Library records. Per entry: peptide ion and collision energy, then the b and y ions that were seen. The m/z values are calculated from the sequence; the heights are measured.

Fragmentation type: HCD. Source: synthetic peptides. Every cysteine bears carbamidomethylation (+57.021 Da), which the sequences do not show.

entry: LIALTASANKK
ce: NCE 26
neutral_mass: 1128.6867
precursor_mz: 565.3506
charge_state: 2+
ms2:
  147.113: 4  # y1
  227.175: 48  # b2
  275.208: 2  # y2
  298.213: 46  # b3
  360.206: 3  # y7++
  389.251: 3  # y3
  411.297: 8  # b4
  416.748: 7  # y8++
  452.267: 55  # y9++
  460.288: 4  # y4
  508.809: 16  # y10++
  512.344: 4  # b5
  547.320: 13  # y5
  583.381: 2  # b6
  618.357: 28  # y6
  670.413: 1  # b7
  719.405: 60  # y7
  832.489: 30  # y8
  903.526: 100  # y9
  983.588: 1  # b10
  1016.610: 3  # y10

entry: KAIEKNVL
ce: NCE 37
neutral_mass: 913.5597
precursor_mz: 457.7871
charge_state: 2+
ms2:
  132.102: 50  # y1
  200.139: 40  # b2
  231.170: 43  # y2
  313.223: 44  # b3
  342.706: 25  # b6++
  345.213: 6  # y3
  392.240: 12  # b7++
  442.266: 80  # b4
  473.308: 53  # y4
  570.361: 100  # b5
  602.351: 26  # y5
  684.404: 34  # b6
  715.435: 13  # y6
  783.472: 11  # b7
  786.472: 16  # y7

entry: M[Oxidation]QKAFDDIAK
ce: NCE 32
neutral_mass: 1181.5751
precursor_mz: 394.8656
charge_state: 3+
ms2:
  147.113: 100  # y1
  166.121: 1  # y3++
  218.150: 81  # y2
  276.101: 10  # b2
  331.234: 31  # y3
  369.168: 2  # b6++
  404.196: 7  # b3
  426.681: 3  # b7++
  446.261: 26  # y4
  475.233: 11  # b4
  561.288: 29  # y5
  708.356: 12  # y6
  779.393: 11  # y7
  852.356: 7  # b7

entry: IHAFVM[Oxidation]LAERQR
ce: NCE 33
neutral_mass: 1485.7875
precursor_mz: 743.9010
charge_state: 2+
ms2:
  175.119: 58  # y1
  251.150: 100  # b2
  303.178: 17  # y2
  322.187: 63  # b3
  459.279: 28  # y3
  469.256: 35  # b4
  568.324: 16  # b5
  618.830: 11  # y10++
  659.358: 16  # y5
  687.359: 15  # y11++
  715.360: 8  # b6
  772.442: 9  # y6
  1236.652: 11  # y10

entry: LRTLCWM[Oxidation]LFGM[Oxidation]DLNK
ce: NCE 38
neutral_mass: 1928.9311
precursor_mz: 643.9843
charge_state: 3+
ms2:
  147.113: 27  # y1
  186.124: 3  # b3++
  261.156: 49  # y2
  270.192: 9  # b2
  322.681: 5  # b5++
  347.165: 6  # y6++
  371.240: 11  # b3
  374.240: 21  # y3
  415.721: 10  # b6++
  484.324: 27  # b4
  489.267: 19  # y4
  636.302: 8  # y5
  644.355: 100  # b5
  693.324: 46  # y6
  830.434: 55  # b6
  840.392: 32  # y7
  953.476: 16  # y8
  977.470: 26  # b7
  1090.554: 6  # b8

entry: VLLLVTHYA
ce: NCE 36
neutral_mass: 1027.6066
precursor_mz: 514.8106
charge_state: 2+
ms2:
  213.160: 100  # b2
  253.118: 10  # y2
  295.650: 1  # y5++
  326.244: 21  # b3
  352.192: 2  # y6++
  390.177: 66  # y3
  439.328: 1  # b4
  465.276: 1  # y8++
  491.225: 40  # y4
  590.293: 27  # y5
  703.377: 28  # y6
  816.461: 21  # y7
  929.545: 3  # y8

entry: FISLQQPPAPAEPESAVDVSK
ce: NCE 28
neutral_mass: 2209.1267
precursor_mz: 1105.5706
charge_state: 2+
ms2:
  147.113: 1  # y1
  234.145: 8  # y2
  261.160: 9  # b2
  333.213: 3  # y3
  348.192: 13  # b3
  448.240: 9  # y4
  461.276: 6  # b4
  547.309: 3  # y5
  589.334: 17  # b5
  614.806: 2  # y12++
  618.346: 2  # y6
  698.851: 2  # y14++
  705.378: 3  # y7
  717.393: 35  # b6
  747.378: 50  # y15++
  811.407: 1  # y16++
  814.446: 4  # b7
  834.420: 1  # y8
  875.436: 1  # y17++
  911.499: 1  # b8
  931.473: 20  # y9
  975.494: 1  # y19++
  982.536: 7  # b9
  1060.516: 4  # y10
  1131.553: 1  # y11
  1150.625: 1  # b11
  1228.606: 28  # y12
  1279.668: 1  # b12
  1299.643: 5  # y13
  1396.695: 15  # y14
  1493.748: 100  # y15
  1621.807: 2  # y16
  1749.865: 1  # y17

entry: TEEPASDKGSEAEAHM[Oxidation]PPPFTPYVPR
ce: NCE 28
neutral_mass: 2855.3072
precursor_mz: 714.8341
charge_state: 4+
ms2:
  175.119: 1  # y1
  231.098: 54  # b2
  272.172: 8  # y2
  316.182: 64  # y5++
  360.140: 20  # b3
  366.706: 11  # y6++
  371.240: 11  # y3
  488.766: 1  # y8++
  534.303: 22  # y4
  537.293: 10  # y9++
  562.902: 15  # b16+++
  585.819: 29  # y10++
  595.253: 8  # b17+++
  615.262: 1  # b6
  627.604: 2  # b18+++
  631.356: 100  # y5
  659.337: 1  # y11++
  659.955: 1  # b19+++
  732.404: 14  # y6
  763.385: 1  # y13++
  770.332: 4  # b15++
  833.065: 18  # y23+++
  843.849: 24  # b16++
  876.080: 4  # y24+++
  879.472: 6  # y7
  892.376: 8  # b17++
  940.902: 3  # b18++
  976.525: 7  # y8
  999.973: 2  # y18++
  1062.963: 10  # b20++
  1073.578: 5  # y9
  1113.486: 4  # b21++
  1170.631: 24  # y10
  1686.691: 4  # b16

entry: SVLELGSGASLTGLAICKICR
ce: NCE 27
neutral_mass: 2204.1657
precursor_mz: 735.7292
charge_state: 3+
ms2:
  175.119: 6  # y1
  187.108: 22  # b2
  300.192: 13  # b3
  335.150: 2  # y2
  429.234: 17  # b4
  448.234: 2  # y3
  542.318: 5  # b5
  545.797: 1  # y9++
  596.320: 4  # y10++
  599.340: 2  # b6
  652.862: 3  # y11++
  696.379: 11  # y12++
  731.897: 7  # y13++
  736.359: 40  # y5
  760.408: 19  # y14++
  803.924: 21  # y15++
  814.430: 5  # b9
  832.435: 100  # y16++
  849.443: 5  # y6
  888.977: 65  # y17++
  920.480: 7  # y7
  953.498: 27  # y18++
  1010.040: 23  # y19++
  1033.565: 4  # y8
  1090.586: 8  # y9
  1191.634: 6  # y10
  1304.718: 2  # y11
  1391.750: 2  # y12

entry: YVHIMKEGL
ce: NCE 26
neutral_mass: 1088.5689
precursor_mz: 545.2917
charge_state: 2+
ms2:
  132.102: 4  # y1
  189.123: 4  # y2
  263.139: 4  # b2
  400.198: 17  # b3
  414.226: 100  # y7++
  446.261: 3  # y4
  463.760: 6  # y8++
  479.744: 4  # b8++
  513.282: 5  # b4
  577.301: 15  # y5
  644.323: 2  # b5
  690.385: 20  # y6
  827.444: 19  # y7
  901.460: 2  # b7
  958.482: 3  # b8

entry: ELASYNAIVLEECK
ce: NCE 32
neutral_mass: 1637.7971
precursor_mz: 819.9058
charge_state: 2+
ms2:
  147.113: 27  # y1
  243.134: 84  # b2
  307.143: 65  # y2
  314.171: 16  # b3
  401.203: 9  # b4
  436.186: 54  # y3
  565.229: 60  # y4
  678.309: 90  # b6
  678.313: 90  # y5
  749.346: 7  # b7
  777.381: 100  # y6
  890.465: 62  # y7
  961.499: 43  # b9
  961.502: 43  # y8
  1075.545: 67  # y9
  1238.609: 33  # y10
  1325.641: 30  # y11
  1396.678: 27  # y12

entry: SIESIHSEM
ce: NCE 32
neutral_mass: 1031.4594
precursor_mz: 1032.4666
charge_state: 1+
ms2:
  201.123: 21  # b2
  330.166: 18  # b3
  417.198: 26  # b4
  503.192: 100  # y4
  616.276: 7  # y5
  667.341: 33  # b6
  754.373: 26  # b7
  832.351: 8  # y7
  883.416: 11  # b8

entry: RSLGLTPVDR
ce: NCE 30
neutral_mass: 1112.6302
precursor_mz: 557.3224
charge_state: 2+
ms2:
  175.119: 100  # y1
  290.146: 5  # y2
  486.267: 10  # y4
  527.330: 9  # b5
  587.315: 3  # y5
  628.378: 29  # b6
  757.420: 11  # y7
  824.499: 12  # b8
  870.504: 8  # y8
  939.526: 96  # b9
  957.536: 26  # y9

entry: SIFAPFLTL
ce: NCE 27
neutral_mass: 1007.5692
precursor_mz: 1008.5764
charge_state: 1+
ms2:
  201.123: 17  # b2
  348.192: 45  # b3
  419.229: 24  # b4
  590.355: 100  # y5
  661.392: 18  # y6
  663.350: 11  # b6